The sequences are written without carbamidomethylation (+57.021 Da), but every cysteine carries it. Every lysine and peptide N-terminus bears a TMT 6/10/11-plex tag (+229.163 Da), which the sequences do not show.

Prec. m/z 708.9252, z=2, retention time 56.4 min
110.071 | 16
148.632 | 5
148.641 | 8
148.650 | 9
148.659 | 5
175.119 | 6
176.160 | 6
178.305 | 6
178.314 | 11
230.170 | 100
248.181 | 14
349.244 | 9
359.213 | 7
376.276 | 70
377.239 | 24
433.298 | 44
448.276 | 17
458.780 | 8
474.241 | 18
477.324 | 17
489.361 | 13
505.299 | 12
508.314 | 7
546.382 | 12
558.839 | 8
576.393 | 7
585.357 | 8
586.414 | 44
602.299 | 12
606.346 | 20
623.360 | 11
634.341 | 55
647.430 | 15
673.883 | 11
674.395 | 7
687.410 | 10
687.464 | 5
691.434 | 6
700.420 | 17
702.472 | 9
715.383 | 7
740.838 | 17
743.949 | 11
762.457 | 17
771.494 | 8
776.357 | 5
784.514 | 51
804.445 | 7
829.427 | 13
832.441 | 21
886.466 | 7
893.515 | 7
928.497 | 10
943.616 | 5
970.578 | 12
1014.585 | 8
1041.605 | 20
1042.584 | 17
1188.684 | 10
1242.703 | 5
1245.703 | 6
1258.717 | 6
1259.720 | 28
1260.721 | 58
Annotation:
376.276	y1 +K
489.361	y2 +L
702.472	y4 +NV
943.616	y6 +QI
359.213	b1 +E
474.241	b2 +D
602.299	b3 +Q
715.383	b4 +I
829.427	b5 +N
928.497	b6 +V
700.420	p-17^2
230.170	cleaved tag
Peptide: EDQINVLK (99%)
Formula: C57[13C]8H111N13[15N]2O19 | Calculated mass: 1415.8390 Da | Mass error: -2.2 ppm | Intensity explained: 27% | Cleavages seen: 7 of 7 | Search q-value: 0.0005 | Source protein: Interactor of constitutive active ROPs 4 (ICR4, Q9M9F9) | Protein positions: 156-163 | Species: Arabidopsis thaliana | Neutral mass: 1415.836 Da | Residues the ladder does not order: none
Looks chimeric with: FAGEPTPIK, 2+, precursor 709.43. Ions: b2 448.276, b3 505.299, y3 586.414, b4 634.341, y4 687.464, y5 784.514, b6 832.441, y7 970.578, b8 1042.584

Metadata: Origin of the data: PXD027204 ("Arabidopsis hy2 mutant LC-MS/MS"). Origin (species): Arabidopsis thaliana. Experimental condition: strain: Col-4; material: seedlings; genotype: wild type; medium: half-strength Murashige and Skoog, 1% sucrose, agar; fraction: 5. The proteins were cleaved with trypsin. Acquisition: HCD on Orbitrap Fusion Lumos.